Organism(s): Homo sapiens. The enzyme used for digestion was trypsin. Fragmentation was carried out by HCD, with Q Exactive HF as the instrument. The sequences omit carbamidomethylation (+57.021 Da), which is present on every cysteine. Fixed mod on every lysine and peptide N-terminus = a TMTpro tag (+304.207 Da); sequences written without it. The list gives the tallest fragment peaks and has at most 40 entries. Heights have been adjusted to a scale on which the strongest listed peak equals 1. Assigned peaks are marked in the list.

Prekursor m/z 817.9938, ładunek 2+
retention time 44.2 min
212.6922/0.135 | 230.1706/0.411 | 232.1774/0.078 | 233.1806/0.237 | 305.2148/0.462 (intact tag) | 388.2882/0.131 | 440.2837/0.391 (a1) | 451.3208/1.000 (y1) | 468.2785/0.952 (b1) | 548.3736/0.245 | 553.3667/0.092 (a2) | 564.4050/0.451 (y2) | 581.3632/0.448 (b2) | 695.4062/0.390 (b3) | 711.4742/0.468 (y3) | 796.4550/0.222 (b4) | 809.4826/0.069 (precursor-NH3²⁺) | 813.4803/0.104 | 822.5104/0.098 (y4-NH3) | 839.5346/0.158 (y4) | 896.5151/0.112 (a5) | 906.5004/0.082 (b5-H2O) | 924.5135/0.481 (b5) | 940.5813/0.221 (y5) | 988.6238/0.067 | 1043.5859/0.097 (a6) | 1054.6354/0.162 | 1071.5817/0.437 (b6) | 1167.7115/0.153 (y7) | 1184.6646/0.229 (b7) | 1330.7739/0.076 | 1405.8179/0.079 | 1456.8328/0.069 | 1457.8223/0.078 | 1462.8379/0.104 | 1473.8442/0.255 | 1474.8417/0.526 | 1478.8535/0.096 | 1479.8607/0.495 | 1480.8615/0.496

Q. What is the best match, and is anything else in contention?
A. YLNTQFIK
Assignment confidence: 99%
Close rivals: none in contention

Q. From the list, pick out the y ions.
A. y1, y2, y3, y4, y5 and y7.